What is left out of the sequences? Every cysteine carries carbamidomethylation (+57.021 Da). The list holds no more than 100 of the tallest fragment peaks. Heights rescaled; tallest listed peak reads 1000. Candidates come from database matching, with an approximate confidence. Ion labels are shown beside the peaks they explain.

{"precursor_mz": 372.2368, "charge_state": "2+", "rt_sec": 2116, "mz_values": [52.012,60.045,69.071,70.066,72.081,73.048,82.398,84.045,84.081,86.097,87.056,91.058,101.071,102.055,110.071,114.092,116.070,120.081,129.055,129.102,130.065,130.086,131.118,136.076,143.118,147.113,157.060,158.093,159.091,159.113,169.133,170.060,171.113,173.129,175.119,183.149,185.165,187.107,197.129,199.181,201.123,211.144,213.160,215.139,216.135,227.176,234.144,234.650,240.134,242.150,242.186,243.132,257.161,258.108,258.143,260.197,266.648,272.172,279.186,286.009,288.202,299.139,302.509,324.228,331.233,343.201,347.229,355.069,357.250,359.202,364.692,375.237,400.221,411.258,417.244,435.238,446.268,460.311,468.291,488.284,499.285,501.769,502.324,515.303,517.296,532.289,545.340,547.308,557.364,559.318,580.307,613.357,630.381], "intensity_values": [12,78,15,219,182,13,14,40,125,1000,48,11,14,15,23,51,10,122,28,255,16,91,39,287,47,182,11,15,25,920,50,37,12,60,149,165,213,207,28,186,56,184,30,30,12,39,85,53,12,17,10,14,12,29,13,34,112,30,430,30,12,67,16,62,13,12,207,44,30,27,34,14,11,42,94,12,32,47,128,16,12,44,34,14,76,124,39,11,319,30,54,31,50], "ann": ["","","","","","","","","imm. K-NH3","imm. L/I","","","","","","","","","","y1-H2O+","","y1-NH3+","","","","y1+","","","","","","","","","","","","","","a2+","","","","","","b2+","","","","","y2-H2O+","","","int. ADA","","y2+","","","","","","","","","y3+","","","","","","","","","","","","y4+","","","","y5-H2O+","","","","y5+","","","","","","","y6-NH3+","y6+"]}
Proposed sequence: IIADALK
Match confidence: likely
Runners-up: LIADAIK (unlikely)
Observed mass: 742.459 Da

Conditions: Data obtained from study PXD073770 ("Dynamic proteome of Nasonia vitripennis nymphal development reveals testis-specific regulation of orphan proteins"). Organism of origin: Nasonia vitripennis. Proteins were cut into peptides with trypsin. The instrument was Q Exactive HF.